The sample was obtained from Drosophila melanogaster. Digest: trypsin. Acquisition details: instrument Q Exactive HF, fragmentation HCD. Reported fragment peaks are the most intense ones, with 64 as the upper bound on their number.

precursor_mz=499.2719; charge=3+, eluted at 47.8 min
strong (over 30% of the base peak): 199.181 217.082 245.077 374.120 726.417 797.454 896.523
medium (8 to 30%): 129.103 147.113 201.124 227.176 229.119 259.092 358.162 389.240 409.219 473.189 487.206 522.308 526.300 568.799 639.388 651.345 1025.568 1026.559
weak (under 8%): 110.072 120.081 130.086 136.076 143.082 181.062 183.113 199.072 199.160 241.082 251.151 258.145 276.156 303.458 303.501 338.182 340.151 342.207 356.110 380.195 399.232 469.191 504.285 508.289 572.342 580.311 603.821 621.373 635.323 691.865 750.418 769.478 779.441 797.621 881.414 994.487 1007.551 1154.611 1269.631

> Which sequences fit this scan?
ILDEEVASLHLEK (99%)

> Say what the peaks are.
797.454 → y7
199.181 → a2
374.120 → int. DEE
896.523 → y8
245.077 → int. DE
726.417 → y6
217.082 → int. DE-CO
1025.568 → y9
526.300 → y4
227.176 → b2
229.119 → int. LD
147.113 → y1
201.124 → int. SL
389.240 → y3
639.388 → y5
473.189 → int. DEEV
358.162 → int. LDE
409.219 → int. ASLH
259.092 → int. EE
568.799 → y10-H2O++
487.206 → int. LDEE
129.103 → y1-H2O
251.151 → int. LH
276.156 → y2
110.072 → imm(H)
779.441 → y7-H2O
130.086 → y1-NH3
504.285 → y9-H2O++
183.113 → int. SL-H2O
1007.551 → y9-H2O
1269.631 → y11
635.323 → y11++
1154.611 → y10
691.865 → y12++
258.145 → y2-H2O
356.110 → int. DEE-H2O
338.182 → int. SLH
621.373 → y5-H2O
399.232 → y7++
241.082 → int. EE-H2O
340.151 → int. LDE-H2O
508.289 → y4-H2O
342.207 → b3
380.195 → int. HLE